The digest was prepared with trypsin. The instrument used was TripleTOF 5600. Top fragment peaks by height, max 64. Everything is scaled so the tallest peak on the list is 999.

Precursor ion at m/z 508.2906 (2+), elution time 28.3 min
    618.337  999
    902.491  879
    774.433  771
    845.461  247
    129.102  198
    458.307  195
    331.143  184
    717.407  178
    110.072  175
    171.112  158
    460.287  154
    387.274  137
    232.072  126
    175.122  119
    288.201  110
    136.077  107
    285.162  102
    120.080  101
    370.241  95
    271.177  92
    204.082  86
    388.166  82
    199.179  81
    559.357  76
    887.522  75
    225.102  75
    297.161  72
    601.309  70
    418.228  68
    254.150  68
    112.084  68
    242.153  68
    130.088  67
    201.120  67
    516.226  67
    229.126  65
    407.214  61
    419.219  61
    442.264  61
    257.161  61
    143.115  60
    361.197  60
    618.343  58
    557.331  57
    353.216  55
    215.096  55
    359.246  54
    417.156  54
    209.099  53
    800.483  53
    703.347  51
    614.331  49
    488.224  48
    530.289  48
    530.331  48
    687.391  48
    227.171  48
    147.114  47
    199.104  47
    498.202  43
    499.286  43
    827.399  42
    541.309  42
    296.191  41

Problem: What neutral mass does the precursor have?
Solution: Multiplying (m/z − 1.00728) by 2 gives a neutral mass of 1014.567 Da.

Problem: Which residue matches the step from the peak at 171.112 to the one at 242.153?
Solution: The two peaks differ by 71.041; this matches alanine (A), residue mass 71.037.

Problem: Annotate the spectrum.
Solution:
y1 +R 175.122
y2 +L 288.201
y3 +V 387.274
y4 +A 458.307
y5 +C[+57.0215] 618.337
y6 +V 717.407
y7 +G 774.433
y8 +A 845.461
y9 +G 902.491
b2 +LG 171.112
b3 +A 242.153
y2-17 271.177
y3-17 370.241
y5-17 601.309
precursor-18^2 499.286
internal VC[+57.0215]A 331.143
internal AGVC[+57.0215] 388.166

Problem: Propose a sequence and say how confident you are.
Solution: LGAGVC[+57.0215]AVLR (confidence 0.99)

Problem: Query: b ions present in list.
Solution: b2 and b3.

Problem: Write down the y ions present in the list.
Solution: y1, y2, y3, y4, y5, y6, y7, y8 and y9.

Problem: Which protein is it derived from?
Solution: Phosphomevalonate kinase (PMVK, G1TB13), residues 33 to 42.

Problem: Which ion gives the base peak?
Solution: The ion observed at m/z 618.337 is y5. It represents the last 5 residues (CAVLR), charge 1+.